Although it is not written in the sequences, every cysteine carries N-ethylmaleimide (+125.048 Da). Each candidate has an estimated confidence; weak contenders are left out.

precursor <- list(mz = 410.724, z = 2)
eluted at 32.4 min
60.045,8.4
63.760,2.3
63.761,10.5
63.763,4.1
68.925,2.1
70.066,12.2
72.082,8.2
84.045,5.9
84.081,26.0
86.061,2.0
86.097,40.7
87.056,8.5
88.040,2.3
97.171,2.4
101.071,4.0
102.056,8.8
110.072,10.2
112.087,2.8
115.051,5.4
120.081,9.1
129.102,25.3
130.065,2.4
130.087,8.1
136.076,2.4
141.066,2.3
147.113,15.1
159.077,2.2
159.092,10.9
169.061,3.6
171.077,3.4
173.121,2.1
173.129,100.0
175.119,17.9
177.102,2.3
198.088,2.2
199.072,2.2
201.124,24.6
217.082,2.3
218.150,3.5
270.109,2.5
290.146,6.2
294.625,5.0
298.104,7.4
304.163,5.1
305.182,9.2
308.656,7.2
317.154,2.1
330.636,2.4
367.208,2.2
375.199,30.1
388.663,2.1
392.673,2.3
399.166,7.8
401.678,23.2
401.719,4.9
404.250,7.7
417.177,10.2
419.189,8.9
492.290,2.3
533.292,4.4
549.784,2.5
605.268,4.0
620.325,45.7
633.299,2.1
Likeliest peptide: SLSEVSAK [0.99]
PTMs: none
Theoretical neutral mass: 819.4338 Da
Matched intensity: 58%
Bonds covered: 7 of 7
Residues whose order the peaks leave open: none
Explained peaks:
- a1+, 60.045
- imm. V, 72.082
- imm. E-H2O, 84.045
- imm. K-NH3, 84.081
- imm. L/I, 86.097
- imm. E, 102.056
- y1-H2O+, 129.102
- y1-NH3+, 130.087
- SA-H2O internal, 141.066
- y1+, 147.113
- SA internal, 159.077
- a2+, 173.129
- SE-H2O internal, 199.072
- b2+, 201.124
- SE internal, 217.082
- y2+, 218.150
- y3+, 305.182
- y7++, 367.208
- p-H2O++, 401.719
- y4+, 404.250
- y5+, 533.292
- y6+, 620.325

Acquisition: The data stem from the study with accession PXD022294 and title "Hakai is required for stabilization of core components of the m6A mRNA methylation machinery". Material from Drosophila melanogaster was analysed. Conditions of this sample: strain: S2R+; material: cells; genotype: control knockdown (lacZ dsRNA). The protein sample was treated with trypsin for digestion. Fragmentation: HCD; instrument: Q Exactive Plus.